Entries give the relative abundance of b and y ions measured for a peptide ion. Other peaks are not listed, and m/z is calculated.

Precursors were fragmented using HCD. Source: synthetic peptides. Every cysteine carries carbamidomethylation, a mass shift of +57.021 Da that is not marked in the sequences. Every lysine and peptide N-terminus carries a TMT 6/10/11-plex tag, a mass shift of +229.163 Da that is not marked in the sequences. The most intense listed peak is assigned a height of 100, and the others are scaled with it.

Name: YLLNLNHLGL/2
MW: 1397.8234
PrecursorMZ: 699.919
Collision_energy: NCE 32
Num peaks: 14
189.123 1 y2
302.207 3 y3
393.234 4 b1
439.266 10 y4
506.318 6 b2
549.319 100 b7++
553.309 2 y5
605.861 26 b8++
619.402 7 b3
634.372 17 b9++
733.445 13 b4
846.529 11 b5
960.572 41 b6
1097.630 2 b7

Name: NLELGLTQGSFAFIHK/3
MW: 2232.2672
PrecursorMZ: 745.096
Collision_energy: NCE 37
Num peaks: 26
257.171 45 y2++
313.713 11 y3++
344.213 9 b1
376.276 89 y1
387.247 6 y4++
422.766 6 y5++
457.297 11 b2
496.300 4 y6++
513.335 100 y2
539.816 4 y7++
586.340 36 b3
626.419 38 y3
682.880 2 y10++
699.424 28 b4
756.445 62 b5
773.487 30 y4
844.524 23 y5
869.529 51 b6
970.577 23 b7
991.593 9 y6
1078.625 6 y7
1098.636 6 b8
1135.646 13 y8
1155.657 6 b9
1242.689 9 b10
1460.795 6 b12

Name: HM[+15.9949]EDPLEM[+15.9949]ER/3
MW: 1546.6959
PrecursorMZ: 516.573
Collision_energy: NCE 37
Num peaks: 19
175.119 19 y1
184.118 14 b1++
257.636 43 b2++
304.162 5 y2
322.157 30 b3++
347.165 4 y5++
367.229 90 b1
379.671 100 b4++
395.692 25 y6++
428.197 10 b5++
451.197 12 y3
514.265 10 b2
580.240 39 y4
643.307 5 b3
693.324 27 y5
758.334 34 b4
790.376 47 y6
855.387 1 b5
905.403 4 y7

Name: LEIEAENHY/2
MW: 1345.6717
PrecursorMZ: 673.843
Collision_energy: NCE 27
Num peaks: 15
319.140 40 y2
343.254 6 b1
433.183 16 y3
472.297 13 b2
562.226 3 y4
583.306 60 b8++
585.381 12 b3
633.263 9 y5
714.424 32 b4
762.305 3 y6
785.461 25 b5
875.389 3 y7
914.503 58 b6
1004.432 3 y8
1028.546 100 b7

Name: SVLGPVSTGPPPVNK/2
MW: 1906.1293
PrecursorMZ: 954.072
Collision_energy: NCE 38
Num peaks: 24
317.202 73 b1
376.276 38 y1
416.271 100 b2
490.319 37 y2
529.355 72 b3
586.376 60 b4
589.387 3 y3
683.429 6 b5
686.440 22 y4
782.497 24 b6
783.493 55 y5
869.529 14 b7
880.545 41 y6
937.567 29 y7
970.577 7 b8
1027.599 16 b9
1038.615 8 y8
1124.651 2 b10
1125.646 10 y9
1221.704 1 b11
1224.715 1 y10
1321.768 4 y11
1378.789 5 y12
1491.873 2 y13

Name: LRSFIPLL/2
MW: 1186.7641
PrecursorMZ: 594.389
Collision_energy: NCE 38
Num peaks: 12
132.102 20 y1
245.186 47 y2
342.239 87 y3
367.232 55 b4++
423.774 50 b5++
472.300 100 b6++
499.355 10 b2
528.842 23 b7++
586.387 17 b3
733.456 40 b4
846.540 62 b5
1056.677 3 b7

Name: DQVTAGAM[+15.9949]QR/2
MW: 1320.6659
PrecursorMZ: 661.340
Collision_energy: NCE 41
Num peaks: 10
175.119 80 y1
303.178 33 y2
345.197 100 b1
473.256 87 b2
572.324 57 b3
673.372 47 b4
744.409 33 b5
750.356 3 y7
801.430 83 b6
872.468 60 b7